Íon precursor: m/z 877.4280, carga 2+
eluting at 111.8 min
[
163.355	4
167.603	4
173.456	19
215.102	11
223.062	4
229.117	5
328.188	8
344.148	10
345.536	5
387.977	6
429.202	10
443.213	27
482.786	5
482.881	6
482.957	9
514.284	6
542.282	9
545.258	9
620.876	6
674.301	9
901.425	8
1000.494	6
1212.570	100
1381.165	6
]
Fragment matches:
215.102  b2
229.117  internal DI
328.188  b3
443.213  b4
514.284  a5
542.282  b5
545.258  y5
674.301  y6
901.425  y8
1000.494  y9
1212.570  y11
Best hit: VDIDVPDVNIEGPDT(fo)K
Match probability: 0.85
Alternatives: other (confidence 0.15)
Modifications: formylation on T15
Cleavages seen: 8 of 15
From protein: AHNAK nucleoprotein (Ahnak, E9Q616)
Taxon: Mus musculus
Neutral mass: 1752.841 Da

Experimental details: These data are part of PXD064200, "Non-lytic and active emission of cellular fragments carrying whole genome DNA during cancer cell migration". Sample organism: Mus musculus. The digestion used trypsin. Mass spectrometer used: Orbitrap Fusion.